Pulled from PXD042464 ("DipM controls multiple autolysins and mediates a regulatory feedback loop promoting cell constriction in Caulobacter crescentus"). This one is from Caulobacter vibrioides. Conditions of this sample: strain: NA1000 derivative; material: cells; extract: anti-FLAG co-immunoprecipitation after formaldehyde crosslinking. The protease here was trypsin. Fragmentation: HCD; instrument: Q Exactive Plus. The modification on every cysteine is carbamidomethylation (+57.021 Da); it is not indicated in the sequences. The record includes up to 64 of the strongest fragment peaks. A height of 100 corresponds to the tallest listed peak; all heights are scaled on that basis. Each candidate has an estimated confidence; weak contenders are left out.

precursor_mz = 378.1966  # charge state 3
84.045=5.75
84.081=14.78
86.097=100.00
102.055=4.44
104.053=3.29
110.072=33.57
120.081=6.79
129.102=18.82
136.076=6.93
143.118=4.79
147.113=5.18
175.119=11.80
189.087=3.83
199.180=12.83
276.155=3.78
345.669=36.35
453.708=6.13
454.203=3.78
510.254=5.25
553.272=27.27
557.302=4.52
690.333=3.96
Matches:
1) LLSEHGSFSR, probability 0.99
Calculated mass: 1131.5673 Da | Mass error: +0.6 ppm | Explained intensity: 78% | Backbone bonds with an ion: 5 of 9 | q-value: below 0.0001 | Protein: LysR-family transcriptional regulator (CCNA_03811, A0A0H3CCL0) | Location: 14-23 | Measured neutral mass: 1131.568 Da | Stretches of unproven order: S3-E4, G6-S9
Peak identities: {"immonium E-H2O": 84.045, "immonium L/I": 86.097, "immonium E": 102.055, "immonium H": 110.072, "immonium F": 120.081, "y1": 175.119, "a2": 199.180, "y6²⁺": 345.669, "y8²⁺": 453.708, "y9²⁺": 510.254, "y5": 553.272, "y6": 690.333}